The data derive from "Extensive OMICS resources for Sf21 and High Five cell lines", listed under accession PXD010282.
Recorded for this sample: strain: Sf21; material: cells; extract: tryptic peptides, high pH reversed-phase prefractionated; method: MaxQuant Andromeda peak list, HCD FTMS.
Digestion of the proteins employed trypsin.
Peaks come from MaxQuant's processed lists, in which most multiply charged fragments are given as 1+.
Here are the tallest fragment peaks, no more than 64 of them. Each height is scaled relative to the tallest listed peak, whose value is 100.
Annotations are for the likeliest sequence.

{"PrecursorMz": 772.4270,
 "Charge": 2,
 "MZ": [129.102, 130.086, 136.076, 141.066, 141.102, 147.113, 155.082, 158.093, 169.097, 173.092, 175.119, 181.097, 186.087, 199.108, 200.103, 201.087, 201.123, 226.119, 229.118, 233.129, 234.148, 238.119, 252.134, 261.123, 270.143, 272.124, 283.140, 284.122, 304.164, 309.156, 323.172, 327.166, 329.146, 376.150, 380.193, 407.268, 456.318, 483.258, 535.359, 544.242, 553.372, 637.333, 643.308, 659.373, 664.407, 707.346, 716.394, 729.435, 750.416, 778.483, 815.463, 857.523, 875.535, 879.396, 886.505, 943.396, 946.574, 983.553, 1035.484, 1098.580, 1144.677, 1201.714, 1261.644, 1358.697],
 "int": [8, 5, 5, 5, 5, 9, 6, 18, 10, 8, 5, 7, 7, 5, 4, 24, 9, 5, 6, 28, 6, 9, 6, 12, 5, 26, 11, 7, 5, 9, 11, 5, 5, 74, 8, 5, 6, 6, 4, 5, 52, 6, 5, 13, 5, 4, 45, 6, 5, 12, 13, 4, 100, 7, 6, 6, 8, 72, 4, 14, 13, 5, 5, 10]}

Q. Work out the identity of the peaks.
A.
m/z 875.535: y8
m/z 553.372: y5
m/z 272.124: b3
m/z 201.087: b2
m/z 1144.677: y11
m/z 778.483: y7
m/z 323.172: internal PPQ
m/z 147.113: y1
m/z 129.102: y1-H2O
m/z 946.574: y9
m/z 173.092: a2
m/z 252.134: internal PTA-H2O
m/z 456.318: y4
m/z 270.143: internal PTA
m/z 130.086: y1-NH3
m/z 226.119: internal AGP
m/z 407.268: internal PPLV
m/z 664.407: y6-NH3
m/z 327.166: internal AGPT
m/z 329.146: internal EAAG
m/z 200.103: internal AAG

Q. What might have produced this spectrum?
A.
1. AEAAGPTAPPQPPLVK	0.99

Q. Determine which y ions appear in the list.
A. y1, y4, y5, y7, y8, y9 and y11.

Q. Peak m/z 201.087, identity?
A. Peak m/z 201.087 -> b2: the first 2 residues (AE), charge 1+.

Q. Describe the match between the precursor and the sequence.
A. Calculation gives m/z 772.4276, hence an error of -0.7 ppm.